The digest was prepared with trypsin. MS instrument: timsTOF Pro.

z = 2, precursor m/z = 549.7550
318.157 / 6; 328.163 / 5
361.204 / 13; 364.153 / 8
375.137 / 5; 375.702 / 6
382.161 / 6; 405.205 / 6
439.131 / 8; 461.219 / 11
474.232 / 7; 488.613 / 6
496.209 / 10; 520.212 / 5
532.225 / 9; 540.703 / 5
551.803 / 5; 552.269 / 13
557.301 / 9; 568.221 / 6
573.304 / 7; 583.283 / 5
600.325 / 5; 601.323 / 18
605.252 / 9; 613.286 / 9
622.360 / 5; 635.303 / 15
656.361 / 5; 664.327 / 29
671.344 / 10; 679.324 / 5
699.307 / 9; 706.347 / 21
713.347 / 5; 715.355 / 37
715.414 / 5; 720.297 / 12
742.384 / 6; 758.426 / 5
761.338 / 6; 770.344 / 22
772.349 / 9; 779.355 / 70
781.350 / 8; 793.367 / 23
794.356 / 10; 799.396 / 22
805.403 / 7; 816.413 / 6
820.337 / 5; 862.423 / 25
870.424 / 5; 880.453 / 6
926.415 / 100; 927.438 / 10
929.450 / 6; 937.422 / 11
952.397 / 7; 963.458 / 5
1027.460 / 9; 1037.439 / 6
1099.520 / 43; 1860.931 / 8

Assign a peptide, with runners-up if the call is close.
ATFDGM(ox)VVDK
Confidence in the match: very high

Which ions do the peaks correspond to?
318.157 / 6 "unknown"; 328.163 / 5 "unknown"
361.204 / 13 "y3"; 364.153 / 8 "unknown"
375.137 / 5 "unknown"; 375.702 / 6 "unknown"
382.161 / 6 "unknown"; 405.205 / 6 "unknown"
439.131 / 8 "unknown"; 461.219 / 11 "unknown"
474.232 / 7 "unknown"; 488.613 / 6 "unknown"
496.209 / 10 "unknown"; 520.212 / 5 "unknown"
532.225 / 9 "unknown"; 540.703 / 5 "unknown"
551.803 / 5 "unknown"; 552.269 / 13 "unknown"
557.301 / 9 "unknown"; 568.221 / 6 "unknown"
573.304 / 7 "unknown"; 583.283 / 5 "unknown"
600.325 / 5 "y6-CH4SO"; 601.323 / 18 "unknown"
605.252 / 9 "unknown"; 613.286 / 9 "unknown"
622.360 / 5 "unknown"; 635.303 / 15 "unknown"
656.361 / 5 "unknown"; 664.327 / 29 "y6"
671.344 / 10 "unknown"; 679.324 / 5 "unknown"
699.307 / 9 "unknown"; 706.347 / 21 "unknown"
713.347 / 5 "unknown"; 715.355 / 37 "y7-CH4SO"
715.414 / 5 "unknown"; 720.297 / 12 "b7-H2O"
742.384 / 6 "unknown"; 758.426 / 5 "unknown"
761.338 / 6 "y7-H2O"; 770.344 / 22 "unknown"
772.349 / 9 "unknown"; 779.355 / 70 "y7"
781.350 / 8 "unknown"; 793.367 / 23 "unknown"
794.356 / 10 "unknown"; 799.396 / 22 "unknown"
805.403 / 7 "unknown"; 816.413 / 6 "unknown"
820.337 / 5 "unknown"; 862.423 / 25 "y8-CH4SO"
870.424 / 5 "unknown"; 880.453 / 6 "unknown"
926.415 / 100 "y8"; 927.438 / 10 "unknown"
929.450 / 6 "unknown"; 937.422 / 11 "unknown"
952.397 / 7 "b9"; 963.458 / 5 "unknown"
1027.460 / 9 "y9"; 1037.439 / 6 "unknown"
1099.520 / 43 "unknown"; 1860.931 / 8 "unknown"

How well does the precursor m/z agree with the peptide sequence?
A theoretical m/z of 549.7604 puts the error at -9.9 ppm.

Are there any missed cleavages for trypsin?
It has none.

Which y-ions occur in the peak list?
y3, y6, y7, y8 and y9.